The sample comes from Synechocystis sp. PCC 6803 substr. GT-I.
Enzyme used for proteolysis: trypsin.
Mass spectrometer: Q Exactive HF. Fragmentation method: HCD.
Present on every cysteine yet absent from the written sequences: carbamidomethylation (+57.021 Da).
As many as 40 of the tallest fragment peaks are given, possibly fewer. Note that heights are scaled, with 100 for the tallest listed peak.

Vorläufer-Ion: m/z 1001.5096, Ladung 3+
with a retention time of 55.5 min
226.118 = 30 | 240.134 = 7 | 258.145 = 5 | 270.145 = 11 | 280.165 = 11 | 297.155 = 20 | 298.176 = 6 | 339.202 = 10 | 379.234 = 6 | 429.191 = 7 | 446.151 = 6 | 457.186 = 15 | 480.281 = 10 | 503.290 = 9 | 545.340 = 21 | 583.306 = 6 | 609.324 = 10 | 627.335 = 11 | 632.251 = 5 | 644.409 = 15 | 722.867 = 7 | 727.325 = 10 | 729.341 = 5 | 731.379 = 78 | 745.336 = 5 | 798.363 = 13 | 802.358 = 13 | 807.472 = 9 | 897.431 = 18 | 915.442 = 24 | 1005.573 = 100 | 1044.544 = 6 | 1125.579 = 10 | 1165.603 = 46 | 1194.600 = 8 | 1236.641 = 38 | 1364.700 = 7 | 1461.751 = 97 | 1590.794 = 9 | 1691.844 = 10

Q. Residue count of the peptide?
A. Peptide length = 28 residues.

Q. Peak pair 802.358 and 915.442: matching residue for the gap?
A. The interval measures 113.084 and matches leucine or isoleucine (L/I), residue mass 113.084.

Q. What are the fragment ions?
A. 1005.573 = y9, 1461.751 = y13, 731.379 = y13^2+, 1165.603 = y10, 1236.641 = y11, 226.118 = int PQ, 915.442 = b9, 545.340 = y5, 297.155 = int PQA, 897.431 = b9-H2O, 457.186 = int PQAC, 644.409 = y6, 802.358 = b8, 627.335 = int PISVTE, 280.165 = int PIS-H2O, 1125.579 = b11, 339.202 = b4-H2O, 1691.844 = y15, 1590.794 = y14, 807.472 = y7, 503.290 = y9^2+, 1194.600 = b12-H2O, 240.134 = b3-H2O, 722.867 = y13-NH3^2+, 1364.700 = y12, 583.306 = y10^2+, 298.176 = int PIS, 1044.544 = y19^2+, 446.151 = int SDQD, 258.145 = b3

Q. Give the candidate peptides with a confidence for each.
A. AVSVSDQDLPISVTEPQACPTYVGTVIR (confidence 99%)

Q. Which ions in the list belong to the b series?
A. b3, b8, b9 and b11.